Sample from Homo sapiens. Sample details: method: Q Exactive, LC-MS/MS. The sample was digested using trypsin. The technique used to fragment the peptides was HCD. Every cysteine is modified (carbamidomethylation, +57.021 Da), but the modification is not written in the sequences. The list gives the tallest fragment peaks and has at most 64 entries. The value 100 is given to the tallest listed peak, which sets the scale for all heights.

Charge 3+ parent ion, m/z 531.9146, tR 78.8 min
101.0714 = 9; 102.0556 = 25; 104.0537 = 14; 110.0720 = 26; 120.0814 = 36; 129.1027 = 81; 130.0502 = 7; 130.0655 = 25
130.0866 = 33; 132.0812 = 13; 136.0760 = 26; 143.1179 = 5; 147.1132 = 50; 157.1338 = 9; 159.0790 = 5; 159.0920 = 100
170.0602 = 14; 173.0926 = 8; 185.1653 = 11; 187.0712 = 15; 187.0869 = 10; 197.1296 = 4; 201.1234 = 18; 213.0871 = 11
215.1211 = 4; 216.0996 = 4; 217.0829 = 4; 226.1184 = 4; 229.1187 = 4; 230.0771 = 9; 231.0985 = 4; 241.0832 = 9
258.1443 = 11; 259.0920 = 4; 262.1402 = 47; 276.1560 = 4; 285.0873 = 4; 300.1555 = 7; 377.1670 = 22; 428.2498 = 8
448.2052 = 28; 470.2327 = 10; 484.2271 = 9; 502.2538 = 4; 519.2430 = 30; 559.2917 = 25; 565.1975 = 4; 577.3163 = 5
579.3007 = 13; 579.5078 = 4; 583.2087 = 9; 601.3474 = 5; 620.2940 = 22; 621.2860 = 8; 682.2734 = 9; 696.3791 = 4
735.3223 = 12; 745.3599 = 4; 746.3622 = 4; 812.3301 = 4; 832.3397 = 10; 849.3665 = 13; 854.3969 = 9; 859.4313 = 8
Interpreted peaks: y1 +K 147.1132 | y2 +D 262.1402 | y3 +D 377.1670 | y4 +A 448.2052 | y5 +A 519.2430 | y6 +T 620.2940 | y7 +N[Deamidated] 735.3223 | y8 +N 849.3665 | b4 428.2498 | b5 +M 559.2917 | y1-H2O 129.1027 | y1-NH3 130.0866 | y8-NH3 832.3397 | int(TA) 173.0926 | int(GE) 187.0712 | int(N[Deamidated]T) 217.0829 | int(NN[Deamidated]) 230.0771 | int(LGE) 300.1555 | imm E 102.0556 | imm M 104.0537 | imm W 159.0920
Proposed peptide: KLGEMWNN[Deamidated]TAADDK
ID confidence: 95%
Runners-up: KLGEMWN[Deamidated]NTAADDK (5%)
The peaks do not settle the modification site.
Calculated mass: 1592.7141 Da
Precursor mass error: +4.9 ppm
Intensity explained: 59%
Bonds covered: 10 of 13